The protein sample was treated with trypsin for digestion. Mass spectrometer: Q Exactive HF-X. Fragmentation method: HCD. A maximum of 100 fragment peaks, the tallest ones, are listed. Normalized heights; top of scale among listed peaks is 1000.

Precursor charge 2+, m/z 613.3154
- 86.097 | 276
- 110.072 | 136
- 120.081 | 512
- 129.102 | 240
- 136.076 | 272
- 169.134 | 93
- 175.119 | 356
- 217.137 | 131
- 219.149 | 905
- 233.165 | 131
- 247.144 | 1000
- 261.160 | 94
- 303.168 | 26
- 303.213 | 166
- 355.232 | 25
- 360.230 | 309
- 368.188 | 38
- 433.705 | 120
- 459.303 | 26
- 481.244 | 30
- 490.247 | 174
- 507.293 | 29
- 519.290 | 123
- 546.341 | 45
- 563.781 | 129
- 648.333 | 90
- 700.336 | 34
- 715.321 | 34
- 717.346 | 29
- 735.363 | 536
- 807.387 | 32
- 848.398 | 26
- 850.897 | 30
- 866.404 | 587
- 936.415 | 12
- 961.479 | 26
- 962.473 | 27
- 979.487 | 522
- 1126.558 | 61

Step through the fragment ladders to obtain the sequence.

The precursor ion at m/z 613.3154 carries charge 2+, so its neutral mass is 1224.616 Da.

y ions, from the C-terminus, starting at water plus a proton (19.018):
y1 175.119: +156.101 = R
y2 303.213: +128.094 = K
y4 519.290: +216.077 = a gap that fits C + L/I, or D + T, or E + S (order open)
y5 648.333: +129.043 = E
y6 735.363: +87.030 = S
y7 866.404: +131.041 = M
y8 979.487: +113.083 = L/I
y9 1126.558: +147.071 = F
Whole peptide (MH+) minus the last y ion: 99.07 = V

b-ion ladder, read starting at the N-terminus, from a single proton (1.007):
b2 247.144: +246.137 = a gap that fits F + V (order open)
b3 360.230: +113.086 = L/I

Partial sequence: VFLMSE[216.077]KR. L stands for leucine or isoleucine, which have the same mass.

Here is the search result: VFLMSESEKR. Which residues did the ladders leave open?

Gap 216.077 -> SE (216.075)
The whole peptide comes to 1224.617 Da, against 1224.616 measured.

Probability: 0.99
Interpreted peaks: imm L/I (86.097) | imm F (120.081) | y1 (175.119) | a2 (219.149) | int(FL-CO) (233.165) | b2 (247.144) | int(FL) (261.160) | y2 (303.213) | b3 (360.230) | y6++ (368.188) | y7++ (433.705) | y8-H2O++ (481.244) | y8++ (490.247) | y4 (519.290) | y9++ (563.781) | y5 (648.333) | y6-H2O (717.346) | y6 (735.363) | y7-H2O (848.398) | y7 (866.404) | y8-H2O (961.479) | y8 (979.487) | y9 (1126.558)